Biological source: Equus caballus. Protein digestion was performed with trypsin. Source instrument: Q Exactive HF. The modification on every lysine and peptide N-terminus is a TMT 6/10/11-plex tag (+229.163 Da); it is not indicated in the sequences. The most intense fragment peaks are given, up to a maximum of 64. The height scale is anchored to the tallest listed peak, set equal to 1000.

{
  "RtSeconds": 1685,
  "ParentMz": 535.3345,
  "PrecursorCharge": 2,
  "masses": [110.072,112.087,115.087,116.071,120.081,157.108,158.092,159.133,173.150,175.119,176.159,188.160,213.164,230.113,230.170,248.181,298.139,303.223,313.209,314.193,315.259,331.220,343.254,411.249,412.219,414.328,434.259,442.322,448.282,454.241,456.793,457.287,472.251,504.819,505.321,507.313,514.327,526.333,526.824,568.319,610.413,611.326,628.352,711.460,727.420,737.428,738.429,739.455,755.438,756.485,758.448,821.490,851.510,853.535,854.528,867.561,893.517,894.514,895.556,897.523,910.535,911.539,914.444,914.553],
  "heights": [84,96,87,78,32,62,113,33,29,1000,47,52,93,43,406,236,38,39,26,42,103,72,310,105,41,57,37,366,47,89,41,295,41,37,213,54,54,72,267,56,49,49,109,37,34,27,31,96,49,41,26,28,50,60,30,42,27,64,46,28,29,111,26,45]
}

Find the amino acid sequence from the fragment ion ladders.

Precursor at m/z 535.3345 and 2+, hence neutral mass 1068.654 Da.

Here is the y series, read from the C-terminus and starting from water plus a proton (19.018):
y1 175.119: +156.101 = R
y2 331.220: +156.101 = R
y? 628.352: +297.132 = a gap of unknown composition
y? 727.420: +99.068 = V
From the final y ion to the full peptide (MH+): 342.24 = L/I with the terminal +229.16

b series from the N-terminal end, starting value H+ (1.007):
b1 343.254: +342.247 = L/I with the terminal +229.16
b2 442.322: +99.068 = V
b4 610.413: +168.091 = possibly A + P (order not shown)
b5 739.455: +129.042 = E
b6 895.556: +156.101 = R
Remaining mass between the last b ion and MH+ - H2O: 156.10 = R

What the steps support is LV[168.091 Da]ERR; they leave the rest open. Each L may be isoleucine.

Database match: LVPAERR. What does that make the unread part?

Gap 168.091 -> PA (168.090)
Whole peptide: calculated 1068.661 Da, measured 1068.654.

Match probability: 0.98
Fragment ions: {"112.087": "R-NH3 immonium", "157.108": "y1-H2O+", "158.092": "y1-NH3+", "175.119": "y1+", "230.170": "intact tag", "298.139": "internal PAE", "313.209": "y2-H2O+", "314.193": "y2-NH3+", "315.259": "a1+", "331.220": "y2+", "343.254": "b1+", "414.328": "a2+", "442.322": "b2+", "448.282": "b6++", "454.241": "internal PAER", "526.333": "precursor-H2O++", "526.824": "precursor-NH3++", "610.413": "b4+", "611.326": "y5-NH3+", "628.352": "y5+", "711.460": "a5+", "727.420": "y6+", "739.455": "b5+", "867.561": "a6+", "895.556": "b6+"}